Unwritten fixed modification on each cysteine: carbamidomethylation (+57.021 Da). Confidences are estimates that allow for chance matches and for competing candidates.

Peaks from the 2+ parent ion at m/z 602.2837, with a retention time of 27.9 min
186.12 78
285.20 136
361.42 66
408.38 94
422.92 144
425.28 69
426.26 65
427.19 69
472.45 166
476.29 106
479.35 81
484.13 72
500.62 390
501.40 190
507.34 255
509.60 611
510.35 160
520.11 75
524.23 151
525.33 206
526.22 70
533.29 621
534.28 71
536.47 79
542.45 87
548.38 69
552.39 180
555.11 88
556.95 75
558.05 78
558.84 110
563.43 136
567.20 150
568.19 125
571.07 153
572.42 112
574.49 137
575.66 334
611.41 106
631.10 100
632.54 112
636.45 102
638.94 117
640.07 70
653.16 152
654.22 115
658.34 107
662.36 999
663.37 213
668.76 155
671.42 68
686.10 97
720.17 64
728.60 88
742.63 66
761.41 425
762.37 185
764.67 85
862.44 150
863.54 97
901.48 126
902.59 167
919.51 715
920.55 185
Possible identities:
#1 ANVGTVEGDEGR	99%
Formula: C47H78N16O21
Monoisotopic mass: 1202.5527 Da
Error: +0.1 ppm
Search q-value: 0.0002
Organism: Gallus gallus
Precursor neutral mass: 1202.553 Da
Order not fixed by the main ion series: A1-N2, E10-R12
Fragment matches:
186.12 78 b(2)+
285.20 136 b(3)+
361.42 66 y(3)+
408.38 94 n/a
422.92 144 n/a
425.28 69 b(5)-H2O+
426.26 65 n/a
427.19 69 n/a
472.45 166 n/a
476.29 106 y(4)+
479.35 81 n/a
484.13 72 n/a
500.62 390 n/a
501.40 190 n/a
507.34 255 n/a
509.60 611 y(10)++
510.35 160 n/a
520.11 75 n/a
524.23 151 n/a
525.33 206 b(6)-NH3+
526.22 70 b(6)-NH3+ 13C
533.29 621 y(5)+
534.28 71 y(5)+ 13C
536.47 79 n/a
542.45 87 b(6)+
548.38 69 n/a
552.39 180 n/a
555.11 88 n/a
556.95 75 n/a
558.05 78 n/a
558.84 110 n/a
563.43 136 n/a
567.20 150 n/a
568.19 125 n/a
571.07 153 n/a
572.42 112 n/a
574.49 137 n/a
575.66 334 n/a
611.41 106 n/a
631.10 100 n/a
632.54 112 n/a
636.45 102 n/a
638.94 117 n/a
640.07 70 n/a
653.16 152 n/a
654.22 115 n/a
658.34 107 n/a
662.36 999 y(6)+
663.37 213 y(6)+ 13C
668.76 155 n/a
671.42 68 b(7)+
686.10 97 n/a
720.17 64 n/a
728.60 88 n/a
742.63 66 n/a
761.41 425 y(7)+
762.37 185 y(7)+ 13C
764.67 85 n/a
862.44 150 y(8)+
863.54 97 y(8)+ 13C
901.48 126 y(9)-H2O+
902.59 167 n/a
919.51 715 y(9)+
920.55 185 y(9)+ 13C

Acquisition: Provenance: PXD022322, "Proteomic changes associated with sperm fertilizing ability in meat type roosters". Sample source (organism): Gallus gallus. Sperm proteins separated by SDS-PAGE, gel slices reduced, alkylated, trypsin digested; nanoLC (C18, 90 min gradient) on LTQ Orbitrap Velos, positive DDA, CID, triplicate injections. Conditions of this sample: material: spermatozoa. Digestion protease: trypsin. For these measurements the instrument was LTQ Orbitrap Velos. Expect fragment mass errors of up to 0.5 m/z.